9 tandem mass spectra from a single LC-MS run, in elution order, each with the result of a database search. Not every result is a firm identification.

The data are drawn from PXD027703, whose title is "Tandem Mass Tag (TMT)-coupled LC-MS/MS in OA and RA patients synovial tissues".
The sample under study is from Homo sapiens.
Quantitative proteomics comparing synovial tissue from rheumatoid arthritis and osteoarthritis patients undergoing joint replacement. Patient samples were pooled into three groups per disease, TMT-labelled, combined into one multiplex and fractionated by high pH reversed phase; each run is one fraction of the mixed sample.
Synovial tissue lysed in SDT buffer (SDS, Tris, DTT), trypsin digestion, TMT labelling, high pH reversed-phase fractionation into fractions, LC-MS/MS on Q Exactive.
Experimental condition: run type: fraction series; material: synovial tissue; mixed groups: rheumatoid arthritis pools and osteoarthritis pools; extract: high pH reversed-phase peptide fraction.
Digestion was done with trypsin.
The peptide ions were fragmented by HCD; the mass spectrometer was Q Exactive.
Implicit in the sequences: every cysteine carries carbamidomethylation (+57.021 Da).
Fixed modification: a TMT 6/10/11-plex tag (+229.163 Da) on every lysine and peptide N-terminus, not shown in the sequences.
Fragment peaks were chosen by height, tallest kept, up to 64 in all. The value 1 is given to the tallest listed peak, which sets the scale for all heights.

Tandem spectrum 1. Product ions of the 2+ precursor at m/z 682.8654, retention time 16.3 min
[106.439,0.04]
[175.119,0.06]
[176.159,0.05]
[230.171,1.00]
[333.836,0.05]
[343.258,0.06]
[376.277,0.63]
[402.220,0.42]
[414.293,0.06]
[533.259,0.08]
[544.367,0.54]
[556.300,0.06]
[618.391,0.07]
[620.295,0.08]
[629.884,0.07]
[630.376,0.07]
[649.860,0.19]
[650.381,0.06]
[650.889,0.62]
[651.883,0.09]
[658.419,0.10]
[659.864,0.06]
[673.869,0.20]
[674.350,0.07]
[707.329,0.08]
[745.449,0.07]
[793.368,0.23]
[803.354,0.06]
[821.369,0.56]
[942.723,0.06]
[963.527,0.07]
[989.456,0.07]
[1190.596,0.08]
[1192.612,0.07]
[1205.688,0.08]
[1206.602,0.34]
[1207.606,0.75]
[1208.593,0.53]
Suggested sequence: GDMSSNPAK
Match confidence: very strong
Formula: C51[13C]8H99N13[15N]2O19S | Protein's organism: Homo sapiens
Ions assigned:
* 230.171 = cleaved tag
* 376.277 = y1
* 821.369 = b6
* 544.367 = y3
* 402.220 = b2
* 673.869 = prec-H2O^2
* 658.419 = y4
* 707.329 = b5
* 533.259 = b3
* 620.295 = b4
* 989.456 = b8
* 745.449 = y5
* 674.350 = prec-NH3^2
* 963.527 = y7
* 803.354 = b6-H2O

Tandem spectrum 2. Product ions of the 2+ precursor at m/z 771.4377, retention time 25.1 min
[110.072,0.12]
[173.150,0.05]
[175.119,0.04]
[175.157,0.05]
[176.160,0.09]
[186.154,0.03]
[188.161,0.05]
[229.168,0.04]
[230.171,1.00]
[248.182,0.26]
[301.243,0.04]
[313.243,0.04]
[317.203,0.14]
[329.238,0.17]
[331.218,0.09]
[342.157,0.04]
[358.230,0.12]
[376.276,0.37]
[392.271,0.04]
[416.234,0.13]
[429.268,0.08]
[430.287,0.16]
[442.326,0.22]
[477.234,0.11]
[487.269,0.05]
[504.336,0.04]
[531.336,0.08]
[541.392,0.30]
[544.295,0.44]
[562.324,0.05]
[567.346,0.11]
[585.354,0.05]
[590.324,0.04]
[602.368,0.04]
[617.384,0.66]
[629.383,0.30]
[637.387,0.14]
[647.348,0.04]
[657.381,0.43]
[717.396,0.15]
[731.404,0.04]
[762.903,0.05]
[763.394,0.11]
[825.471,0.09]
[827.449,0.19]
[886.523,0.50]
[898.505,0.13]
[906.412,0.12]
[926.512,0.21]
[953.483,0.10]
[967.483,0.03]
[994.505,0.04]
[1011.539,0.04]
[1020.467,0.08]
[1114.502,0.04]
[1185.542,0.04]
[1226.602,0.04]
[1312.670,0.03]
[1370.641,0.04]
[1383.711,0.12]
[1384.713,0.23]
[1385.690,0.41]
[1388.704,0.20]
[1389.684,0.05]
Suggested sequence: STLADYSAQK
Match confidence: strong
Formula: C62[13C]8H114N14[15N]2O22 | Protein's organism: Homo sapiens
Ions assigned:
* 230.171 = cleaved tag
* 376.276 = y1
* 717.396 = b5
* 317.203 = b1
* 825.471 = y5
* 531.336 = b3
* 994.505 = y7-NH3
* 1011.539 = y7
* 504.336 = y2
* 602.368 = b4
* 967.483 = b7

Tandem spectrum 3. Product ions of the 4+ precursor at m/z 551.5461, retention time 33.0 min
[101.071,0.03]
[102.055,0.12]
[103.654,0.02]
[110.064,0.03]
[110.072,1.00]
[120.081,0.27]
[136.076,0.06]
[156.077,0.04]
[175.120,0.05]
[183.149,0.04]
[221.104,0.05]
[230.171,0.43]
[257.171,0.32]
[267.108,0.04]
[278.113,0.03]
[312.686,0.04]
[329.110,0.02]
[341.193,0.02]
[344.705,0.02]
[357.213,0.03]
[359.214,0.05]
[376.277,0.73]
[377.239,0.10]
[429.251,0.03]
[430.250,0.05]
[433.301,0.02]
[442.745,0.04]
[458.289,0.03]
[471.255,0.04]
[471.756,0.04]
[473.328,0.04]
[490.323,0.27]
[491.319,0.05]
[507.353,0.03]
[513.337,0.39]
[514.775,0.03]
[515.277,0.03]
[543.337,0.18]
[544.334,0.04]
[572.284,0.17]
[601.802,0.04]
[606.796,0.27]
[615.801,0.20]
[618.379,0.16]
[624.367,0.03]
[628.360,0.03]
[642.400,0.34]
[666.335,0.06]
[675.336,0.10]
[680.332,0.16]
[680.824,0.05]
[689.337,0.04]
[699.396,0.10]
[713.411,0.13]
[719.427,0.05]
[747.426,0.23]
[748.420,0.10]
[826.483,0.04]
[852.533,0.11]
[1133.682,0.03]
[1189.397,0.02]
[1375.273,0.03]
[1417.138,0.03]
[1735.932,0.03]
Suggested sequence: FLQEHGSDSFLAEHK
Match confidence: very strong
Formula: C94[13C]8H153N23[15N]2O29 | Protein's organism: Homo sapiens
Ions assigned:
* 110.072 = immonium H
* 376.277 = y1
* 230.171 = cleaved tag
* 513.337 = y2
* 257.171 = y2^2
* 490.323 = b2
* 120.081 = immonium F
* 606.796 = b9-H2O^2
* 747.426 = b4
* 615.801 = b9^2
* 572.284 = b8^2
* 680.332 = b10-H2O^2
* 618.379 = b3
* 713.411 = y4
* 102.055 = immonium E
* 377.239 = b1
* 719.427 = a4
* 680.824 = b10-NH3^2
* 442.745 = b5^2
* 267.108 = internal EH
* 689.337 = b10^2
* 471.756 = b6^2 M+1
* 471.255 = b6^2
* 312.686 = y3-H2O^2
* 514.775 = b7^2
* 515.277 = b7^2 M+1
* 624.367 = y3-H2O
* 357.213 = y4^2
* 101.071 = immonium Q

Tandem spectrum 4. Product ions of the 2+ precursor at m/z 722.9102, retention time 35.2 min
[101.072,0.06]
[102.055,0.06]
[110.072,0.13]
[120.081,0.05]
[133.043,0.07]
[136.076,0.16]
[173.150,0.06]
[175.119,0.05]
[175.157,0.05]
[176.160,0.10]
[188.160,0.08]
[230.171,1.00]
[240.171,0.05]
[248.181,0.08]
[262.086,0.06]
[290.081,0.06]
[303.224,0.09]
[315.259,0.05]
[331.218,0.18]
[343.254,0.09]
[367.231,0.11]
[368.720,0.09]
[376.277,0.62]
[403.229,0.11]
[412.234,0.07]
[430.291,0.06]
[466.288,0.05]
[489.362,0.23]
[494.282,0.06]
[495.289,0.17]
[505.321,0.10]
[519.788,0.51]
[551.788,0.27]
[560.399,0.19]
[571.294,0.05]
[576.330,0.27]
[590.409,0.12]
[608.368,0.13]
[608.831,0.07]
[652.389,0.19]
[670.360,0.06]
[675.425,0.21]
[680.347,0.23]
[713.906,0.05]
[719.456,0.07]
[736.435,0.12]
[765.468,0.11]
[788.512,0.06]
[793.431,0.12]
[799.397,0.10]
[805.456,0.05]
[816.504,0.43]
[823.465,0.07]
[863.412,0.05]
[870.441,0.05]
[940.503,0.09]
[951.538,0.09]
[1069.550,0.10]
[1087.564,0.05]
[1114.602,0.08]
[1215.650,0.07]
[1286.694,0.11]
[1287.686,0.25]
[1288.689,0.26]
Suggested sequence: TYGEIFEK
Match confidence: very strong
Formula: C62[13C]8H107N11[15N]2O19 | Protein's organism: Homo sapiens
Ions assigned:
* 230.171 = cleaved tag
* 376.277 = y1
* 680.347 = b4
* 652.389 = y3
* 331.218 = b1
* 136.076 = immonium Y
* 793.431 = b5
* 765.468 = y4
* 1069.550 = b7
* 505.321 = y2
* 951.538 = y6
* 940.503 = b6
* 303.224 = a1
* 1114.602 = y7
* 494.282 = b2
* 102.055 = immonium E
* 120.081 = immonium F
* 713.906 = prec-H2O^2
* 466.288 = a2
Likely also present: HQIQSYTCEIDALK (3+), giving y2 489.362, b2 495.289, y3 560.399, y4 675.425, b4 736.435, y5 788.512, b5 823.465

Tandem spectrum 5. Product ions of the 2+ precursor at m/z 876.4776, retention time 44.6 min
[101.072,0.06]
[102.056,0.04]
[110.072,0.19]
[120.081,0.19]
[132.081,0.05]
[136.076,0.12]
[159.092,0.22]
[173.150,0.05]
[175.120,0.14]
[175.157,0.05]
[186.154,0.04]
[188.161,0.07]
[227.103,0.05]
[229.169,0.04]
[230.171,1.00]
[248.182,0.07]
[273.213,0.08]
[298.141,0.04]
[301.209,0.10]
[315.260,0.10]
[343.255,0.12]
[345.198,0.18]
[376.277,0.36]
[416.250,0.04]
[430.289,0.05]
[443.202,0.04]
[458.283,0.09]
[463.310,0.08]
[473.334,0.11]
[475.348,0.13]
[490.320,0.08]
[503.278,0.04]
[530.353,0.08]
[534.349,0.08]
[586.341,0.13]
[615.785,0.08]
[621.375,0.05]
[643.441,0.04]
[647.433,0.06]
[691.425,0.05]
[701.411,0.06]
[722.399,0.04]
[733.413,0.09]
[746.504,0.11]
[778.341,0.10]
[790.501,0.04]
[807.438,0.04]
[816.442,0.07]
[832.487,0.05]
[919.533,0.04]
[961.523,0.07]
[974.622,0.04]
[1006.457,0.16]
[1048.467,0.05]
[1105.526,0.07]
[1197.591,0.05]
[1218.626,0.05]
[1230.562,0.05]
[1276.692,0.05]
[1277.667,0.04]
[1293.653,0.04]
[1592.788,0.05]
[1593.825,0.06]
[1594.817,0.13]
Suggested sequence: ICCDLDVLASK
Match confidence: very strong
Formula: C69[13C]8H132N16[15N]2O23S2 | Protein's organism: Homo sapiens
Ions assigned:
* 230.171 = cleaved tag
* 376.277 = y1
* 1006.457 = b6
* 343.255 = b1
* 746.504 = y5
* 778.341 = b4
* 315.260 = a1
* 534.349 = y3
* 463.310 = y2
* 1105.526 = b7
* 647.433 = y4
* 1218.626 = b8
* 974.622 = y7
* 503.278 = b2
Likely also present: DLQFVEVTDVK (2+), giving b2 458.283, y2 475.348, b3 586.341, y4 691.425, b4 733.413, y6 919.533, b6 961.523

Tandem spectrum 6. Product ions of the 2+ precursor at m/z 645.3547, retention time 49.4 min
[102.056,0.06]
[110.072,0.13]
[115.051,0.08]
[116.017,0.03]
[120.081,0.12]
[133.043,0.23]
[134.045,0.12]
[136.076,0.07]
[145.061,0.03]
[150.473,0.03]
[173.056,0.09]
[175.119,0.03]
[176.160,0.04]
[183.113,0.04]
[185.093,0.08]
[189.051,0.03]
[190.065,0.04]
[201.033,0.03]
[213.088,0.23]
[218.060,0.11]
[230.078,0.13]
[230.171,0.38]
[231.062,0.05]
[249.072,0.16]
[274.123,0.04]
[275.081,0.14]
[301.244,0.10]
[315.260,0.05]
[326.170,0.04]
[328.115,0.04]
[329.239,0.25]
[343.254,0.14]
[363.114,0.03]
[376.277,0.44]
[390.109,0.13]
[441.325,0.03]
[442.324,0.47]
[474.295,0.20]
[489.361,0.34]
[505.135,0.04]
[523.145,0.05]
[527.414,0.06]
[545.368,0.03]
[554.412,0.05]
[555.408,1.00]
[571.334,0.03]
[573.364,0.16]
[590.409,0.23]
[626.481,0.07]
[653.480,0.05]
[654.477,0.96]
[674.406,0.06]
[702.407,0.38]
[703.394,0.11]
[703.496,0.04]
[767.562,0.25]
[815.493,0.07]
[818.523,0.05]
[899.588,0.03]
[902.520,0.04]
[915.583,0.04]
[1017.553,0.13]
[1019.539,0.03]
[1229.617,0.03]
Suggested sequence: VLLVLCGGDD
Match confidence: very strong
Formula: C53[13C]4H97N12[15N]O18S | Protein's organism: Homo sapiens
Ions assigned:
* 555.408 = b3
* 654.477 = b4
* 442.324 = b2
* 230.171 = cleaved tag
* 329.239 = b1
* 767.562 = b5
* 133.043 = immonium C(cam)
* 249.072 = y2
* 275.081 = internal CGG
* 390.109 = internal CGGD
* 230.078 = internal GGD
* 134.045 = y1
* 218.060 = internal CG
* 301.244 = a1
* 173.056 = internal GD
* 115.051 = internal GG
* 626.481 = a4
* 527.414 = a3
* 523.145 = y5
* 231.062 = y2-H2O
* 190.065 = internal CG-CO
* 274.123 = internal LC
* 505.135 = y5-H2O
* 363.114 = y4
* 145.061 = internal GD-CO

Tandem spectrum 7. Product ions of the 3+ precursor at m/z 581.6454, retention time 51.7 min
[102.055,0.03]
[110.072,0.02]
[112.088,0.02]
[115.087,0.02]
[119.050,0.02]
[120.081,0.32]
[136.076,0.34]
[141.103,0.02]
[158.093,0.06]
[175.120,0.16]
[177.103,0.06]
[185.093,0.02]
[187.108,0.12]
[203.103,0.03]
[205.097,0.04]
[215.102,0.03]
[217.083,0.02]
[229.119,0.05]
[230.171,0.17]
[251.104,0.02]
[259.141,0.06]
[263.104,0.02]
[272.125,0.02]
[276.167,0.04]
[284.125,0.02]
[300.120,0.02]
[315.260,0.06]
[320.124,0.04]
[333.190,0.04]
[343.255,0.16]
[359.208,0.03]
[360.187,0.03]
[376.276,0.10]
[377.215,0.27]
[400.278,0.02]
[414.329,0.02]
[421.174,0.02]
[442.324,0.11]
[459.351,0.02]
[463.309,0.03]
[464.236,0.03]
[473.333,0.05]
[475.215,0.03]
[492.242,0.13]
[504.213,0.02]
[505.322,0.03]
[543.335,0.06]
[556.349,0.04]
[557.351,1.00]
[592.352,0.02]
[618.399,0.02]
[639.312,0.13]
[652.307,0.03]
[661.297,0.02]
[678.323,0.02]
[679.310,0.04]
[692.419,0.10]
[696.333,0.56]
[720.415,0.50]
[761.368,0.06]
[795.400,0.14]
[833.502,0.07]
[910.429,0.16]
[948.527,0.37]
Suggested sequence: LVDYLDVGFDTTR
Match confidence: very strong
Formula: C76[13C]4H124N17[15N]O25 | Protein's organism: Homo sapiens
Ions assigned:
* 557.351 = b3
* 696.333 = y6
* 720.415 = b4
* 948.527 = b6
* 136.076 = immonium Y
* 120.081 = immonium F
* 377.215 = y3
* 230.171 = cleaved tag
* 910.429 = y8
* 175.120 = y1
* 343.255 = b1
* 795.400 = y7
* 492.242 = y4
* 639.312 = y5
* 187.108 = internal VD-CO
* 442.324 = b2
* 692.419 = a4
* 833.502 = b5
* 177.103 = internal GF-CO
* 315.260 = a1
* 158.093 = y1-NH3
* 259.141 = y2-NH3
* 229.119 = internal LD
* 205.097 = internal GF
* 276.167 = y2
* 679.310 = y6-NH3
* 320.124 = internal GFD
* 475.215 = y4-NH3
* 359.208 = y3-H2O
* 215.102 = internal VD
* 360.187 = y3-NH3
* 203.103 = internal TT
* 112.088 = immonium R-NH3
* 678.323 = y6-H2O
* 263.104 = internal FD
* 217.083 = internal DT
* 272.125 = internal DVG
* 185.093 = internal TT-H2O
* 414.329 = a2
* 421.174 = internal GFDT

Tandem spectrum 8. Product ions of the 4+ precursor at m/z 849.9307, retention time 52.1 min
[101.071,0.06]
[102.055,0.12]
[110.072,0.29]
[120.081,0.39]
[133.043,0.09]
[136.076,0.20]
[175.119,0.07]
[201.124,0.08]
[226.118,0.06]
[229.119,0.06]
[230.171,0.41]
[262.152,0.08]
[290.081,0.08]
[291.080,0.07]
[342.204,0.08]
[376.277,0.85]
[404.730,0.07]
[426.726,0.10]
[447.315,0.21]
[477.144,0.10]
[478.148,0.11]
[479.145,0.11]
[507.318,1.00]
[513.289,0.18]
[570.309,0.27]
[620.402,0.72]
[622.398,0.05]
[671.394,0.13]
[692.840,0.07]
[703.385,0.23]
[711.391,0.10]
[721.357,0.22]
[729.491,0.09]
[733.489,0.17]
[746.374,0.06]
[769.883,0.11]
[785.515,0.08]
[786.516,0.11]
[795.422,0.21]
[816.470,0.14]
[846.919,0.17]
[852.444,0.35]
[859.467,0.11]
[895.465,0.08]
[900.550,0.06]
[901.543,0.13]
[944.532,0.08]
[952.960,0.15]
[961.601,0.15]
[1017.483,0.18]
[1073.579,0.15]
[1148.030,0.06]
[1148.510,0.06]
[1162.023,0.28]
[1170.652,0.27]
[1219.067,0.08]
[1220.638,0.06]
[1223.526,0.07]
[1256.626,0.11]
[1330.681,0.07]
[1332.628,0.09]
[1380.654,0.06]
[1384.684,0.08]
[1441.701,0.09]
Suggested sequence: GPEGPQGPP[+15.9949]GHQGPPGPDECEILDIIMK
Match confidence: moderate
Close rivals: GPEGPQGPPGH[+15.9949]QGPPGPDECEILDIIMK - very weak; GPEGPQGP[+15.9949]PGHQGPPGPDECEILDIIMK - very weak
Protein's organism: Homo sapiens
Ions assigned, assuming the first:
* 507.318 = y2
* 376.277 = y1
* 620.402 = y3
* 230.171 = cleaved tag
* 852.444 = b7
* 110.072 = immonium H
* 1162.023 = b21^2
* 570.309 = b4
* 721.357 = b13^2
* 795.422 = b6
* 1017.483 = b19^2
* 513.289 = b3
* 733.489 = y4
* 846.919 = b16^2
* 952.960 = b18^2
* 961.601 = y6
* 102.055 = immonium E
* 769.883 = b14^2
* 1256.626 = b11
* 1332.628 = b24^2
* 1441.701 = b13
* 133.043 = immonium C(cam)
* 201.124 = internal LD-CO
* 342.204 = internal ILD
* 290.081 = internal EC
* 1384.684 = b12
* 692.840 = b12^2
* 226.118 = internal PQ
* 229.119 = internal LD
* 1380.654 = b25-NH3^2
* 101.071 = immonium Q

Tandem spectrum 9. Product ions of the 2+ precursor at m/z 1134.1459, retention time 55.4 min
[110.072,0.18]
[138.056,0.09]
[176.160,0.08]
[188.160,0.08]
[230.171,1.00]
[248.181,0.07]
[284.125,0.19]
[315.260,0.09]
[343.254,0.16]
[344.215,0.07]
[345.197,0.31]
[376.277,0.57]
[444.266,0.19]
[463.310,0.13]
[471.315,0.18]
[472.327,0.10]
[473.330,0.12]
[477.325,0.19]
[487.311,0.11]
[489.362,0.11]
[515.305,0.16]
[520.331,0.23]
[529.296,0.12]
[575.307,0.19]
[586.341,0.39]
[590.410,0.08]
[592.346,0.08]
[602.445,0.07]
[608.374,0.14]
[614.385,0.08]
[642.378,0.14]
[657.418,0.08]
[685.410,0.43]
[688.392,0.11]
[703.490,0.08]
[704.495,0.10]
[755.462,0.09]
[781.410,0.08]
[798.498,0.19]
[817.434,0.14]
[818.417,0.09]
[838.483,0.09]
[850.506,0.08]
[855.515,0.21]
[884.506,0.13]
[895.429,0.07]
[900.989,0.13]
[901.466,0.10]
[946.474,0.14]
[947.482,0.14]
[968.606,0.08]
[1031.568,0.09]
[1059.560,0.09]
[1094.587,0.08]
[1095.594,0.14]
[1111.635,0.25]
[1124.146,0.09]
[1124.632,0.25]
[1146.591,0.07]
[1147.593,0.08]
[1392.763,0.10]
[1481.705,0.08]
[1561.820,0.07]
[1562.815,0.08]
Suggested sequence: NQGILEFYGDDIALLK
Match confidence: very strong
Formula: C99[13C]8H169N21[15N]2O30 | Protein's organism: Homo sapiens
Ions assigned:
* 230.171 = cleaved tag
* 376.277 = y1
* 642.378 = b4
* 884.506 = b6
* 529.296 = b3
* 489.362 = y2
* 755.462 = b5
* 1031.568 = b7
* 614.385 = a4
* 1481.705 = b11
* 602.445 = y3
* 344.215 = b1